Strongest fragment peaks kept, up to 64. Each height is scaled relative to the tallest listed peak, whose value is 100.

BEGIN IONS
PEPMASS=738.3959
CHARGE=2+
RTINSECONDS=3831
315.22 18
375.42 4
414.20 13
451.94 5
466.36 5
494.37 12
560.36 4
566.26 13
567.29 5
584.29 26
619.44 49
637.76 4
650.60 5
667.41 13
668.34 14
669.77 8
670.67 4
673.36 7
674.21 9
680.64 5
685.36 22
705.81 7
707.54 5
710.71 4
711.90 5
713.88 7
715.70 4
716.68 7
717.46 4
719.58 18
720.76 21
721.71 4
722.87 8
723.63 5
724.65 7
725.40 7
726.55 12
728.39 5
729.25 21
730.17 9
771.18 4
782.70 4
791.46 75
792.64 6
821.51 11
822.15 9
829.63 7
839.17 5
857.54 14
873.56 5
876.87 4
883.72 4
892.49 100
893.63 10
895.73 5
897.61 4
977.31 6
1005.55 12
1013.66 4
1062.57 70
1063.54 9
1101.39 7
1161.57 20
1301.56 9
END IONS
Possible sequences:
1. NSLVGITGDPFTVR - 0.99
Modified residues: none
Elemental formula: C65H106N18O21
Theoretical neutral mass: 1474.7780 Da
Explained intensity: 66%
Measured neutral mass: 1474.777 Da
Ions assigned: 619.44 -> y5, 791.46 -> y7 +GD, 892.49 -> y8 +T, 1005.55 -> y9 +I, 1062.57 -> y10 +G, 1161.57 -> y11 +V, 315.22 -> b3 +NSL, 414.20 -> b4 +V, 584.29 -> b6 +GI, 685.36 -> b7 +T, 857.54 -> b9 +GD, 1301.56 -> b13, 494.37 -> y9-H2O 2+, 566.26 -> b6-H2O, 667.41 -> b7-H2O, 668.34 -> b7-NH3, 725.40 -> b8-NH3, 729.25 -> parent-H2O 2+, 792.64 -> y7 M+1, 893.63 -> y8 M+1, 1063.54 -> y10 M+1

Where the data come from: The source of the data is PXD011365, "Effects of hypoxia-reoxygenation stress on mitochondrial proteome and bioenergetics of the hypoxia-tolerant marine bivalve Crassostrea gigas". Biological source: Magallana gigas. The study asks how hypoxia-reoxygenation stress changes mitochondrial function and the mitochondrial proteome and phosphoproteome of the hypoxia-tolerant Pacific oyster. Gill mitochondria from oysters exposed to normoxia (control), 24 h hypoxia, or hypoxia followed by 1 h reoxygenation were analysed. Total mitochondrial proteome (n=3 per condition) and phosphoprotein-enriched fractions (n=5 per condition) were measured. The proteins had been digested by trypsin. Ions fragmented via CID. MS2 resolution: low (0.5 m/z tolerance).